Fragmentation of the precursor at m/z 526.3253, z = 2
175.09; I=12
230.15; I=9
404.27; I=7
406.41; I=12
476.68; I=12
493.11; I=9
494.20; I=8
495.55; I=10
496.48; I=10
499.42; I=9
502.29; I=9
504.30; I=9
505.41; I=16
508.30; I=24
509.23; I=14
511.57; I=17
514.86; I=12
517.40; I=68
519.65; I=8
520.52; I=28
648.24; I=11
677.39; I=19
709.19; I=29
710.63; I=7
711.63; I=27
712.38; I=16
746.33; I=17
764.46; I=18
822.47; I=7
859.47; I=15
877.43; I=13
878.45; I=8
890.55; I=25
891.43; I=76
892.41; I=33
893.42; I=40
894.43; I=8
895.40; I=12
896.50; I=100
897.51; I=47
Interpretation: [TMTpro]-TSLASLR (prob. 0.95)
Mods: a TMTpro tag on the N-terminus
Formula: C39[13C]7H83N11[15N]2O14
Measured neutral mass: 1050.636 Da
Assignments:
517.40	precursor-H2O++
677.39	b_4
764.46	b_5
746.33	b_5-H2O
859.47	b_6-H2O
877.43	b_6
175.09	y_1
878.45	b_6 M+1

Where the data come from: Sample from Homo sapiens. Proteins were subjected to digestion with trypsin. Spectra were acquired by CID fragmentation; the instrument was Orbitrap Fusion Lumos. Fragment tolerance: 0.5 m/z.